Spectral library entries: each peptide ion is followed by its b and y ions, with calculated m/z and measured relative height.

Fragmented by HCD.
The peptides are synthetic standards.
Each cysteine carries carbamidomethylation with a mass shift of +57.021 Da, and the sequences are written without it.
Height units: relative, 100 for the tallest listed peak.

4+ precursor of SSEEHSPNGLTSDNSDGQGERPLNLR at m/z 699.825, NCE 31
879.922;100 y16^2
829.398;99 y15^2
728.369;71 y13^2
570.318;66 y10^2
785.882;59 y14^2
671.347;45 y12^2
925.365;35 b9
627.831;25 y11^2
657.247;24 b6
1038.449;15 b10
463.186;15 b9^2
175.071;10 b2
175.119;9 y1
612.383;8 y5
868.343;8 b8
519.728;7 b10^2
477.778;6 y8^2
304.114;5 b3
964.975;4 y18^2
586.950;4 y16^3
384.746;3 y6^2
541.807;3 y9^2
1139.496;2 b11
936.464;2 y17^2
434.675;2 b8^2
288.203;2 y2
433.157;1 b4
754.300;1 b7
402.246;1 y3
874.743;1 y24^3
485.915;1 y13^3
449.267;1 y7^2
613.768;1 b12^2
624.645;1 y17^3

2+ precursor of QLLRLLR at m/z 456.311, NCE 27
175.119;100 y1
737.503;68 b6
401.287;26 y3
288.203;12 y2
624.419;9 b5
242.150;9 b2
511.335;7 b4
670.472;6 y5
392.282;6 y6^2
557.388;3 y4
335.740;3 y5^2

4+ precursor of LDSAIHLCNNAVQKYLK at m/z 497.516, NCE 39
147.113;100 y1
260.197;47 y2
423.260;41 y3
679.414;38 y5
778.482;35 y6
229.118;28 b2
551.355;24 y4
637.330;23 b6
849.519;12 y7
744.393;11 y12^2
619.322;10 y10^2
413.217;9 y10^3
910.445;9 b8
1237.636;8 y10
387.187;8 b4
389.745;7 y6^2
1487.779;5 y12

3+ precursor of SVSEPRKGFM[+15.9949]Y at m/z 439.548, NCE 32
565.769;100 y9^2
457.731;92 y7^2
914.455;45 y7
187.108;40 b2
182.081;34 y1
329.117;12 y2
615.303;12 y10^2
661.301;4 y5
817.403;4 y6
274.140;3 b3
522.253;3 y8^2
656.336;2 b6

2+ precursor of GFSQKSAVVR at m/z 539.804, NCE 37
531.325;100 y5
659.420;67 y6
874.510;34 y8
205.097;32 b2
175.119;30 y1
444.293;21 y4
787.478;16 y7
437.759;15 y8^2
292.129;10 b3
274.187;8 y2
373.256;7 y3
330.214;6 y6^2
511.293;4 y9^2
706.352;2 b7
805.420;2 b8
635.315;1 b6
394.243;1 y7^2
420.188;1 b4
904.489;1 b9

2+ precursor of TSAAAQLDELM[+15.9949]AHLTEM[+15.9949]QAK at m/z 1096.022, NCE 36
260.124;100 b3
331.161;74 b4
402.198;46 b5
723.334;38 y6
218.150;29 y2
189.087;25 b2
836.418;23 y7
493.244;23 y4
1044.514;20 y9
147.113;18 y1
973.477;14 y8
622.286;13 y5
530.257;13 b6
1661.787;10 y14

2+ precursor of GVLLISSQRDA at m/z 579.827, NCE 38
663.306;100 y6
270.181;95 b3
776.390;82 y7
889.474;34 y8
157.097;25 b2
576.274;20 y5
383.265;15 b4
1002.558;10 y9
489.242;5 y4
361.183;5 y3
205.082;2 y2
496.349;1 b5
954.573;1 b9
332.156;1 y6^2
388.698;1 y7^2

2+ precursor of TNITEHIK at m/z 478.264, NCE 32
216.098;100 b2
627.346;93 y5
740.430;71 y6
397.256;24 y3
526.298;22 y4
147.113;16 y1
260.197;13 y2
854.473;11 y7
329.182;5 b3
370.719;3 y6^2
427.740;3 y7^2
696.331;3 b6
430.230;1 b4
809.415;1 b7

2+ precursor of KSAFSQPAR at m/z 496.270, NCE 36
863.437;100 y8
776.405;48 y7
558.299;32 y5
705.368;27 y6
175.119;24 y1
343.209;18 y3
216.134;4 b2
649.330;2 b6
287.171;2 b3

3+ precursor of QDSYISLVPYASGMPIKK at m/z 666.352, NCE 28
546.299;100 y10^2
1091.592;68 y10
831.476;18 y8
695.892;18 y13^2
595.834;15 y11^2
760.439;14 y7
994.539;10 y9
752.434;10 y14^2
485.345;9 y4
807.388;8 b7
673.407;7 y6
244.093;5 b2
877.482;5 y16^2
607.272;5 b5
906.457;4 b8
652.376;3 y12^2
147.113;3 y1
331.125;3 b3
275.208;2 y2
494.188;2 b4
1190.660;2 y11
380.723;2 y7^2
497.773;2 y9^2
833.965;1 y15^2
934.995;1 y17^2
416.241;1 y8^2